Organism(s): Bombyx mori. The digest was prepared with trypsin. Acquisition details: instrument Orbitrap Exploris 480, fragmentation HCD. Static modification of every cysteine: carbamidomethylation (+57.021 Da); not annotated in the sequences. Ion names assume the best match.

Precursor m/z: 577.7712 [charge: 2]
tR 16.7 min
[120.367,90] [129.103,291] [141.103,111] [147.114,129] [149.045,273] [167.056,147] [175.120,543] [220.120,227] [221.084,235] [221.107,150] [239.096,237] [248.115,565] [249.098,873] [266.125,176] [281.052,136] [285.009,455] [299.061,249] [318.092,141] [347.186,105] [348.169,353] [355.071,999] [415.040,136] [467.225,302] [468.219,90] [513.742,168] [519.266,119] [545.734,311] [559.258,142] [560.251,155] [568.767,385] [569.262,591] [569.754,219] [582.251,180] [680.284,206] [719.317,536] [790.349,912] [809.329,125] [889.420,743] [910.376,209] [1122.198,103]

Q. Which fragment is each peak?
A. 175.120 is y1 +R; 467.225 is y3 +YE; 582.251 is y4 +D; 719.317 is y5 +H; 790.349 is y6 +A; 889.420 is y7 +V; 513.742 is y8^2+ +H; 266.125 is b2 +QH; 248.115 is b2-18; 249.098 is b2-17; 347.186 is b3-18; 348.169 is b3-17; 568.767 is parent-18^2+; 569.262 is parent-17^2+

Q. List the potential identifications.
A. QHVAHDYER, secure

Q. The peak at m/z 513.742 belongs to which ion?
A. m/z 513.742 is y8^2+: the last 8 residues (HVAHDYER), charge 2+.

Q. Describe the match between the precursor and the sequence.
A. Using the theoretical m/z of 577.7705, one obtains an error of +1.2 ppm.

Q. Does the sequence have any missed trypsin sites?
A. There are none.

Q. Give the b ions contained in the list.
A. b2.